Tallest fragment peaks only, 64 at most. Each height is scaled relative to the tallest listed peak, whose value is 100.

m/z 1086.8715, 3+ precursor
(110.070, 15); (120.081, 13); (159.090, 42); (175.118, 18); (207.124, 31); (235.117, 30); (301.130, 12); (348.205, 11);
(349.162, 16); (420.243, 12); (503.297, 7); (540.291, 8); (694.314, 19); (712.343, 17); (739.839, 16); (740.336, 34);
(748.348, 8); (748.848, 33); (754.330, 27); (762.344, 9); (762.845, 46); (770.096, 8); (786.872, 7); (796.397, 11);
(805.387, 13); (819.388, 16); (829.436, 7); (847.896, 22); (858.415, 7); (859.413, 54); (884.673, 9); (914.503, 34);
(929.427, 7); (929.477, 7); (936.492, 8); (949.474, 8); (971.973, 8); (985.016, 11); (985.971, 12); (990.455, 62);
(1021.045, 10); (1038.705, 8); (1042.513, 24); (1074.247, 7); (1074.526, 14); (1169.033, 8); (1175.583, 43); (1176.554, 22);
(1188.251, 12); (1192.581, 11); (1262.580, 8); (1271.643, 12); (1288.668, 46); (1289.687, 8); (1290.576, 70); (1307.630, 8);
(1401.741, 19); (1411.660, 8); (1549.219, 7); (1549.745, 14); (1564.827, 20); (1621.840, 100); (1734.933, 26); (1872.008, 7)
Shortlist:
  [+304.2071]-DYEFMWNPHLGYILTC[+57.0215]PSNLGTGLR (confident)
Mods: a TMTpro tag on the N-terminus and carbamidomethylation on C16; Precursor error: -1.1 ppm; Share of listed intensity explained: 76%; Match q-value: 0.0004; From protein: Creatine kinase B-type (CKB, P12277); Residues: 268-292; Protein's organism: Homo sapiens; Observed mass: 3257.593 Da
Peak identities:
  175.118 y1
  503.297 y5
  914.503 y9
  1074.526 y10
  1175.583 y11
  1288.668 y12
  1401.741 y13
  1564.827 y14
  1621.840 y15
  1734.933 y16
  1872.008 y17
  936.492 y17^2+
  985.016 y18^2+
  420.243 b1
  712.343 b3
  859.413 b4
  990.455 b5
  1176.554 b6
  1290.576 b7
  762.845 b9^2+
  819.388 b10^2+
  847.896 b11^2+
  929.427 b12^2+
  985.971 b13^2+
  1042.513 b14^2+
  1271.643 y12-17
  1411.660 y24-17^2+
  754.330 b9-17^2+
  1262.580 a7
  207.124 PH-28 internal
  235.117 PH internal
  301.130 WN internal
  348.205 PHL internal
  349.162 NPH internal
  110.070 immonium H
  120.081 immonium F
  159.090 immonium W

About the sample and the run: The biological material was derived from Homo sapiens. Sample details: run type: fraction series; material: spinal cord tissue; extract: high-pH reversed-phase peptide fraction; fraction: 23. Proteins were proteolysed with trypsin. Run on Orbitrap Astral, fragmented with HCD.